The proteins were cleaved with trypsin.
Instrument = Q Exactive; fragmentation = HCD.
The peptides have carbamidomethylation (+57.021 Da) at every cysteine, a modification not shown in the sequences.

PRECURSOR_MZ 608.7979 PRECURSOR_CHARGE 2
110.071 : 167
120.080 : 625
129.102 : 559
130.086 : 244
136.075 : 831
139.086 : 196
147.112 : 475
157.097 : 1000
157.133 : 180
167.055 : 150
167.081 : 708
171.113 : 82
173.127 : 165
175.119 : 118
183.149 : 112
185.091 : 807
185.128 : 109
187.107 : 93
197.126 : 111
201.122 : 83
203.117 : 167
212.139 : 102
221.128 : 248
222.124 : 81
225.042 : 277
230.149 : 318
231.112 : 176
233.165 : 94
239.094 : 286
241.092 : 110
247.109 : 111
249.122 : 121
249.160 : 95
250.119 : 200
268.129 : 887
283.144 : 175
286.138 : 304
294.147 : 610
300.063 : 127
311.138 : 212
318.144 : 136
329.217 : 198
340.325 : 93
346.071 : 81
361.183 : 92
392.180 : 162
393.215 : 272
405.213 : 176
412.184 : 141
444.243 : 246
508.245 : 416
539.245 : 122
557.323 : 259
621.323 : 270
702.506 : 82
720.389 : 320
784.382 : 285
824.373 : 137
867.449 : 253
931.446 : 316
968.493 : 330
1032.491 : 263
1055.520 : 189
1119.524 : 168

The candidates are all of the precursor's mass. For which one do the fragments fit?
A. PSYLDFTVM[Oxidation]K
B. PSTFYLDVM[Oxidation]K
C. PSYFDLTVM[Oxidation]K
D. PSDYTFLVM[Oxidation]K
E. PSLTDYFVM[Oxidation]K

Answer: B
Matching b and y ions: 7 for A, 12 for B, 7 for C, 7 for D and 7 for E.

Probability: 0.99
Assignments: y1 +K 147.11 | y2 +M[Oxidation] 294.15 | y3 +V 393.22 | y4 +D 508.25 | y5 +L 621.32 | y6 +Y 784.38 | y7 +F 931.45 | y8 +T 1032.49 | y9 +S 1119.52 | b2 +PS 185.09 | b3 +T 286.14 | b7 824.37 | y1-18 129.10 | y1-17 130.09 | y2-64 230.15 | y3-64 329.22 | y4-64 444.24 | y5-64 557.32 | y6-64 720.39 | b2-18 167.08 | b3-18 268.13 | a2 157.10 | internal TF-28 221.13 | internal TF-18 231.11 | internal VM[Oxidation] 247.11 | internal TF 249.12 | internal FY-28 283.14 | internal FY 311.14 | internal YLD 392.18 | internal TFY 412.18 | internal FYLD 539.25 | imm F 120.08 | imm Y 136.08